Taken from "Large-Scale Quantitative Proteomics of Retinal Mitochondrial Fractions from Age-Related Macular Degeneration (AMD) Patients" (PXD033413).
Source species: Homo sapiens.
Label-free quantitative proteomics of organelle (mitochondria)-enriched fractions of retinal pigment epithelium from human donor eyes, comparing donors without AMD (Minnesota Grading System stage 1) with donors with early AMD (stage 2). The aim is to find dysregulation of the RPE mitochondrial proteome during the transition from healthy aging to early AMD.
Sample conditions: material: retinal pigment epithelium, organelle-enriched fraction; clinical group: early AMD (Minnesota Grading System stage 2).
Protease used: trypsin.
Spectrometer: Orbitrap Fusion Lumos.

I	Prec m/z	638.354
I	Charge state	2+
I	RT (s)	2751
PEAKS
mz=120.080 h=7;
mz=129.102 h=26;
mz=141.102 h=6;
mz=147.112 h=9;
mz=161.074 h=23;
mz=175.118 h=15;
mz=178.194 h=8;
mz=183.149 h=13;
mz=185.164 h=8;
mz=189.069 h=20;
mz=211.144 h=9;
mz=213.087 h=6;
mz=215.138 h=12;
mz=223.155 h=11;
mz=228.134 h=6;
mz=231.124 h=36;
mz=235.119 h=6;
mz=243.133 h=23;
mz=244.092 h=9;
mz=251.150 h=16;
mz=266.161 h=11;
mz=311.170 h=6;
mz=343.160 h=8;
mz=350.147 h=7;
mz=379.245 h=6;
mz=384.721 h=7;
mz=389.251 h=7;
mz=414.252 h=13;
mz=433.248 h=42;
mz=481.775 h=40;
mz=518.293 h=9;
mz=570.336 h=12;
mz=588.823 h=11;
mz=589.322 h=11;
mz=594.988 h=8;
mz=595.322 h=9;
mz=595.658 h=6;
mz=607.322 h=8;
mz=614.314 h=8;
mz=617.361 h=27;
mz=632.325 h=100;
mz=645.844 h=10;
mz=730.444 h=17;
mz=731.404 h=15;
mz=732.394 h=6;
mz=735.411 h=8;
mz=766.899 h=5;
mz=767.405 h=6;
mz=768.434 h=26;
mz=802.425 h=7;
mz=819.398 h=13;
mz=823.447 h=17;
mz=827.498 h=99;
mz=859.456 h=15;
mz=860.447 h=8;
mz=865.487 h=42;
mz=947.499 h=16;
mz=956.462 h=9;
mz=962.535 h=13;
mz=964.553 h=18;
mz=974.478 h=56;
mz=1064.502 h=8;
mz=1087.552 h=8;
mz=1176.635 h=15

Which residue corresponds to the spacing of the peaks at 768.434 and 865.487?
The gap is 97.053, which matches proline (P), residue mass 97.053.

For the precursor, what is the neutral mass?
1274.693 Da [(m/z − 1.00728) × 2].

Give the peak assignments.
175.118 y1; 570.336 y5; 768.434 y7; 384.721 y7^2; 865.487 y8; 433.248 y8^2; 962.535 y9; 481.775 y9^2; 243.133 b2; 860.447 b9; 215.138 a2

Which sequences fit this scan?
LEAPPPTPGQLR
How sure: 99%
Also possible: n/a
Probable second peptide in the scan: KHLEINPDHPIVETLR (3+, m/z 637.68): 266.161 b2; 379.245 b3; 389.251 y3; 518.293 y4; 617.361 y5; 730.444 y6; 735.411 b6; 827.498 y7; 947.499 b8; 964.553 y8; 1176.635 y10